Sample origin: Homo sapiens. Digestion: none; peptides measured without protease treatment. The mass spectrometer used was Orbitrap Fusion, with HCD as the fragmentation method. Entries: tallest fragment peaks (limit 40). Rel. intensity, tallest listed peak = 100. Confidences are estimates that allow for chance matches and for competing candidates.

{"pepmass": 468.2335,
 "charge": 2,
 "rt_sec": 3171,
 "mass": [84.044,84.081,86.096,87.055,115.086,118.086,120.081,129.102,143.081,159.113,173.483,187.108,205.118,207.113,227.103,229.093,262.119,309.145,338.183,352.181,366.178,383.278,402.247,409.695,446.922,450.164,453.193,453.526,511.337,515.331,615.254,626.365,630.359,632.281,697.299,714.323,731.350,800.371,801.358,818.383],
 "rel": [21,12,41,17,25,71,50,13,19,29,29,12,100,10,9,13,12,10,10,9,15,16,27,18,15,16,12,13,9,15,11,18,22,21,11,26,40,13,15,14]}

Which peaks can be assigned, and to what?
- y1 +V, 118.086
- y2 +S, 205.118
- b2 +AA, 143.081
- b6, 632.281
- b7 +V, 731.350
- b8 +S, 818.383
- y2-H2O, 187.108
- b6-NH3, 615.254
- b7-NH3, 714.323
- b8-H2O, 800.371
- b8-NH3, 801.358
- a2, 115.086
- internal NN, 229.093
- internal FN, 262.119
- immonium N, 87.055
- immonium F, 120.081

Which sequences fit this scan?
AAFNNNVSV (confidence 99%)

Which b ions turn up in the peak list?
b2, b6, b7 and b8.